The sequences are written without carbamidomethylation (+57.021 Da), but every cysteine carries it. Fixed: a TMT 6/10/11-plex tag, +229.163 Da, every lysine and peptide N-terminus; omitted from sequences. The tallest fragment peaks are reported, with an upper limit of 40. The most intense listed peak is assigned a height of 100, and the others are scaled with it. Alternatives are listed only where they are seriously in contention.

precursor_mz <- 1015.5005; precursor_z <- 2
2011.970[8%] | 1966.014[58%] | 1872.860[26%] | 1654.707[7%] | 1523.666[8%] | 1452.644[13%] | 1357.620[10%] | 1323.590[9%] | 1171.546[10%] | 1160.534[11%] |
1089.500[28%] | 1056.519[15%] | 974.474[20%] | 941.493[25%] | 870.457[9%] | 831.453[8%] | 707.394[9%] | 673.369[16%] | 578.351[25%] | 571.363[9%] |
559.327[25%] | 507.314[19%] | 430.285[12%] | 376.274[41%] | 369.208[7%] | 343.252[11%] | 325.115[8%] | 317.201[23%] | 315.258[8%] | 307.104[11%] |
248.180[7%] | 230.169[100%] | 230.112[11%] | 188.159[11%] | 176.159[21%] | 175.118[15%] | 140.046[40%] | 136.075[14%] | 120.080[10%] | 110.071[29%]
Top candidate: SLENWDDAYEAMK (0.99)
Mass error: -0.2 ppm
Bond coverage: 12 of 12
Protein match: CHAT domain-containing protein (NEMVEDRAFT_v1g247306, A7STE7)
Residues: 554-566
Species: Nematostella vectensis
Neutral mass: 2028.986 Da
Stretches of unproven order: none
Peak identities:
- 376.274: y(1)
- 507.314: y(2)
- 578.351: y(3)
- 707.394: y(4)
- 870.457: y(5)
- 941.493: y(6)
- 1056.519: y(7)
- 1171.546: y(8)
- 1357.620: y(9)
- 317.201: b(1)
- 430.285: b(2)
- 559.327: b(3)
- 673.369: b(4)
- 974.474: b(6)
- 1089.500: b(7)
- 1160.534: b(8)
- 1323.590: b(9)
- 1452.644: b(10)
- 1523.666: b(11)
- 1654.707: b(12)
- 136.075: imm. Y
- 230.169: intact tag

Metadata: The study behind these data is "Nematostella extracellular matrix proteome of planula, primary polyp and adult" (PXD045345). The sample under study is from Nematostella vectensis. Sample details: material: decellularized mesoglea (extracellular matrix). The peptides result from digestion with trypsin. The instrument in this experiment was Q Exactive.